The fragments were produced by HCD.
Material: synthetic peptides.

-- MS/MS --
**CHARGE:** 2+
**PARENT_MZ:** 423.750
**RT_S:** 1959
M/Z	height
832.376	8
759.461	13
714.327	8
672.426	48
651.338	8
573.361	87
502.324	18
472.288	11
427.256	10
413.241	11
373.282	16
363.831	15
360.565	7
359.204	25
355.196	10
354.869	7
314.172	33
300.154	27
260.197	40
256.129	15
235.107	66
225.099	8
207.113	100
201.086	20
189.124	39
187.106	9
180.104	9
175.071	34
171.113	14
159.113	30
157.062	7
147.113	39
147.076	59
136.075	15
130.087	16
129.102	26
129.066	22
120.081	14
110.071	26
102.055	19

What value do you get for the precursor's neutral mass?
845.485 Da, from (m/z − 1.00728) × 2.

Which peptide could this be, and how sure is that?
#1 SSVAEILK: 99%

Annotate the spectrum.
| m/z | ion |
|---|---|
| 102.06 | imm(E) |
| 129.10 | y1-H2O |
| 130.09 | y1-NH3 |
| 147.08 | a2 |
| 147.11 | y1 |
| 157.06 | b2-H2O |
| 175.07 | b2 |
| 256.13 | b3-H2O |
| 260.20 | y2 |
| 300.15 | internal VAE |
| 314.17 | internal AEI |
| 373.28 | y3 |
| 413.24 | internal VAEI |
| 427.26 | internal AEIL |
| 502.32 | y4 |
| 573.36 | y5 |
| 672.43 | y6 |
| 759.46 | y7 |

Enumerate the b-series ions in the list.
b2.

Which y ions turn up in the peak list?
y1, y2, y3, y4, y5, y6 and y7.